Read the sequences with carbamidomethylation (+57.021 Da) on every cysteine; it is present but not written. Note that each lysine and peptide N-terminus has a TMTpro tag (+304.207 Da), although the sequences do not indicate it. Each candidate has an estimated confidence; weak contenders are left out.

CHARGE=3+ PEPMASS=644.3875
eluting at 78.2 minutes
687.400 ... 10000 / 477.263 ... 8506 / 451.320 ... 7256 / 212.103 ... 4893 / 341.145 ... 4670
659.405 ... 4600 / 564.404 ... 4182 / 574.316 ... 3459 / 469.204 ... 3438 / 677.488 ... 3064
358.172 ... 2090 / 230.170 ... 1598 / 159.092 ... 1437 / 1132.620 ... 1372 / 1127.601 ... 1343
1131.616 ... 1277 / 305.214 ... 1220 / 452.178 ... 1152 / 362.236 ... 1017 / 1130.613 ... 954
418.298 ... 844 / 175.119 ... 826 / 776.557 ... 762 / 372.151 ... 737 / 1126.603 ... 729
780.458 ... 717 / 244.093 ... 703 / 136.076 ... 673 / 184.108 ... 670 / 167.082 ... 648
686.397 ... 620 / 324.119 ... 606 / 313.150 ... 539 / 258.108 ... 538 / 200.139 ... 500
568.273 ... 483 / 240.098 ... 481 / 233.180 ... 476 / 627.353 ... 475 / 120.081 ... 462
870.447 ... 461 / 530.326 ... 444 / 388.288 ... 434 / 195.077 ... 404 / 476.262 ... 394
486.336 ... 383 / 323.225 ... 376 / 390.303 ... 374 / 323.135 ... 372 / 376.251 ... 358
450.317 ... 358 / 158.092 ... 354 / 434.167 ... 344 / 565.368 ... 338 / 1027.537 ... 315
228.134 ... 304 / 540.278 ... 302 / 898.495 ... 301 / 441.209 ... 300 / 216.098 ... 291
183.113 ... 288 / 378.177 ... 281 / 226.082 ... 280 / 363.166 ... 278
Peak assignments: 451.320 y_1 +K, 564.404 y_2 +I, 677.488 y_3 +L, 776.557 y_4 +V, 362.236 b_1 +G, 477.263 b_2 +D, 574.316 b_3 +P, 687.400 b_4 +I, 898.495 b_6 +PN, 1027.537 b_7 +E, 659.405 a_4, 184.108 internal PN-CO, 200.139 internal QV-CO, 212.103 internal PN, 216.098 internal NE-CO, 226.082 internal NE-H2O, 228.134 internal QV, 240.098 internal EQ-H2O, 244.093 internal NE, 258.108 internal EQ, 323.135 internal PNE-H2O, 341.145 internal PNE, 372.151 internal NEQ, 469.204 internal PNEQ, 568.273 internal PNEQV, 305.214 intact tag
Possible sequences:
- GDPIPNEQVLIK (confidence 99%)
Formula: C75[13C]14H149N17[15N]4O25
Mass error: +1.1 ppm
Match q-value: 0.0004
Neutral mass: 1930.141 Da
Stretches of unproven order: P5-N6

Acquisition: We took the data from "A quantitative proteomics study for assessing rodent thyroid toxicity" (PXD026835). The material is from Rattus norvegicus. Tissue lysed in RIPA buffer with inhibitors; SP3 digestion with trypsin; TMTpro 16-plex labelling; two fractions; nano-LC (UltiMate 3000, NanoMate ESI) on Q Exactive HF, top-15 data-dependent acquisition. Sample conditions: strain: Wistar (RjHan:WI), male; material: liver; fraction: 1. Enzyme used for proteolysis: trypsin. The instrument was Q Exactive HF, and the fragmentation method was HCD.